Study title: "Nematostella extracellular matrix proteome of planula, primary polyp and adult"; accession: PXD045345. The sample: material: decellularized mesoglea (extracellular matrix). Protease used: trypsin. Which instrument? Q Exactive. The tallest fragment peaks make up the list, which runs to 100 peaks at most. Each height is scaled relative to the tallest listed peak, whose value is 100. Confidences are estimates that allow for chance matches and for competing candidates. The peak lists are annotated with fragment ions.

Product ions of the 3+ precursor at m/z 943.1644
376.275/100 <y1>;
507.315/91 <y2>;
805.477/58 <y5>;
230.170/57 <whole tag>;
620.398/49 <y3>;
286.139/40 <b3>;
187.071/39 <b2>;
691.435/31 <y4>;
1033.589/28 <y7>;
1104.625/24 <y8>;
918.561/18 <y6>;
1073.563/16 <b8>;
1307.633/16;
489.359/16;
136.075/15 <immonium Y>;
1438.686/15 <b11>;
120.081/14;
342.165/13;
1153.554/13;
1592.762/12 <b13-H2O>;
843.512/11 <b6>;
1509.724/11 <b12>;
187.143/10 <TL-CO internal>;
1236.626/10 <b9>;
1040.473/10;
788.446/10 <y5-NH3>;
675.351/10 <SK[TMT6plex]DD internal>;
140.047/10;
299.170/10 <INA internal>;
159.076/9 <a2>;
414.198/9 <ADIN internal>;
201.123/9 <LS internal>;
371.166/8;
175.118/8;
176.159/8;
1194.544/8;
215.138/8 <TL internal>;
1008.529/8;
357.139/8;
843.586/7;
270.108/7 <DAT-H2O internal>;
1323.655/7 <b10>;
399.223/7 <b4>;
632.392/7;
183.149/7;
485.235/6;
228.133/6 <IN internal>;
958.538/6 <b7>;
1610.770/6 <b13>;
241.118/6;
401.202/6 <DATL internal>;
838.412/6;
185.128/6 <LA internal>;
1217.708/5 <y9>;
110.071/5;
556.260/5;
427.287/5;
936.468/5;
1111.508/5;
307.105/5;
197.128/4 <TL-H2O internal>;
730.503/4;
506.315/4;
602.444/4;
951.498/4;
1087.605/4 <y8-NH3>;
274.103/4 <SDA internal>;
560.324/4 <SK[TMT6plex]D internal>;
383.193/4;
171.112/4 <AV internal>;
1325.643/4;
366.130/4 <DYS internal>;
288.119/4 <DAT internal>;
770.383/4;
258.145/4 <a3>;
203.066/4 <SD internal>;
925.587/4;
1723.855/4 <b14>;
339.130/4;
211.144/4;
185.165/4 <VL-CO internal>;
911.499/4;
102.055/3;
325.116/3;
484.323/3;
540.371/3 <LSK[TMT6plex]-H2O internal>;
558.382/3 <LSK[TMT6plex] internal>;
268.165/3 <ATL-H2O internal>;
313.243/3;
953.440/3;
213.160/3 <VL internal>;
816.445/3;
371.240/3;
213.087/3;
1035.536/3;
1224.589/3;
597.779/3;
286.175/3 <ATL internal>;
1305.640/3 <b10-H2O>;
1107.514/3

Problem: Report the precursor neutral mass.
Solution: Applying (m/z − 1.00728) × 3 yields 2826.471 Da.

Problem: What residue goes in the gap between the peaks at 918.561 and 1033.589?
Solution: The peaks are 115.028 apart, matching aspartate (D) with residue mass 115.027.

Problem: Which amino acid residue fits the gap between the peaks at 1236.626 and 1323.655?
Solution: Observed difference: 87.029. Matching residue: serine (S). Residue mass: 87.032.

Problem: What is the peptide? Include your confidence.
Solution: DAVLSK[TMT6plex]DDYSDATLADINALMK[TMT6plex] [99%]